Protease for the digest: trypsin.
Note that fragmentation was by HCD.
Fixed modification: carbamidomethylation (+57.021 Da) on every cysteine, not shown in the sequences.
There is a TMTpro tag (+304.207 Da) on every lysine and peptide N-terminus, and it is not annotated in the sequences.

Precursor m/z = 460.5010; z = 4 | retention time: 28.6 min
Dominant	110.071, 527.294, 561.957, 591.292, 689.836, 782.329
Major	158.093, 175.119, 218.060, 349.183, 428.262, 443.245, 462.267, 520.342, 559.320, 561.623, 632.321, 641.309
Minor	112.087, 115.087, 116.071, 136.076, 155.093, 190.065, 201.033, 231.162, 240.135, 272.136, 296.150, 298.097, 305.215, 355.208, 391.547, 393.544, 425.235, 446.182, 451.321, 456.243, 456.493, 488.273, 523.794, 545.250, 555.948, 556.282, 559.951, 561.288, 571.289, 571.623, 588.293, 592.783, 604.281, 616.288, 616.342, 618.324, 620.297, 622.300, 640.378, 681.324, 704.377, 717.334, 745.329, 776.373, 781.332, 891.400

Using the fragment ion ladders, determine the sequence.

The neutral mass of the precursor (m/z 460.5010, 4+) is 1837.975 Da.

Starting from water plus a proton (19.018), the y series reads from the C-terminus:
y1 175.119: +156.101 = R
y3 349.183: +174.064 = a gap consistent with S + S
y4 462.267: +113.084 = L/I
y5 559.320: +97.053 = P
y6 616.342: +57.022 = G
y7 776.373: +160.031 = C(+57.02)
y8 891.400: +115.027 = D
Step from the final y ion to the whole peptide (MH+): 947.58 = an unresolved gap

Reading, N- to C-terminus: <gap 947.58>DCGPL<gap 174.064>R (unresolved stretches are given as masses). L = Leu or Ile.

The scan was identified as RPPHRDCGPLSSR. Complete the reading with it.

Gap 947.58 -> [TMTpro]-RPPHR (947.574)
Gap 174.064 -> SS (174.064)
Peptide mass: 1837.965 Da (calculated).

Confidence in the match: firm, 99%
What each peak is: 110.071 imm(H), 112.087 imm(R-17), 158.093 y1-17, 175.119 y1, 231.162 b1^2, 305.215 cleaved tag, 349.183 y3, 355.208 b6^3, 456.243 precursor-17^4, 456.493 precursor-17^4 iso1, 462.267 y4, 488.273 int. PPHR, 523.794 b6-17^2, 559.320 y5, 592.783 y10^2, 616.342 y6, 632.321 b8-17^2, 641.309 y11^2, 681.324 y12-17^2, 689.836 y12^2, 776.373 y7, 891.400 y8